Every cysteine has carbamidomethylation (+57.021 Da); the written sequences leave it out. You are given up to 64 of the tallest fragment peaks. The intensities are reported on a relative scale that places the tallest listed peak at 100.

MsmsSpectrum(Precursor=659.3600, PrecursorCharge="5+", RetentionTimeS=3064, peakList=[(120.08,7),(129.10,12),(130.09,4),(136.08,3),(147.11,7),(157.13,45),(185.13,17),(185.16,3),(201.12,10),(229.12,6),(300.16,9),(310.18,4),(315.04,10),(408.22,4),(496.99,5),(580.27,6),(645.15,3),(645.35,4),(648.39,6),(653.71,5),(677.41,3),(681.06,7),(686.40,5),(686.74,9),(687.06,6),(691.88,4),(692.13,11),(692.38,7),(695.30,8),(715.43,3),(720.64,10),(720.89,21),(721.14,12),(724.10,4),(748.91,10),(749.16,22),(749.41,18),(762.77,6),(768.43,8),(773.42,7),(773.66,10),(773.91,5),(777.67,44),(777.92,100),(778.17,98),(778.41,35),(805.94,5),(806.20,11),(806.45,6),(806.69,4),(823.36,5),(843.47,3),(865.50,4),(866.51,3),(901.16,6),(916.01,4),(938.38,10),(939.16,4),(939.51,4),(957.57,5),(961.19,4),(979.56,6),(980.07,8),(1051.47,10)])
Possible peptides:
#1 ALDIDFATRKIAVRLTQTKVIDQDGDNFK selected as M+1: 0.90
Modifications: none
Theoretical neutral mass: 3290.7623 Da
Backbone bonds with an ion: 9 of 28
Protein: Retinol-binding protein 2 (RBP2, P50120)
Position in protein: 23-51
Protein's organism: Homo sapiens
Order not shown by the fragments: A1-L2, I4-V20, G25-D26, N27-F28
Fragment annotation: [(147.11, "y1"), (408.22, "y3"), (580.27, "y5"), (695.30, "y6"), (823.36, "y7"), (938.38, "y8"), (1051.47, "y9"), (185.13, "b2"), (300.16, "b3"), (129.10, "y1-H2O"), (130.09, "y1-NH3"), (157.13, "a2"), (120.08, "Imm-F")]

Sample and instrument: Species of origin: Homo sapiens. Enzyme: trypsin. The experiment used HCD for fragmentation.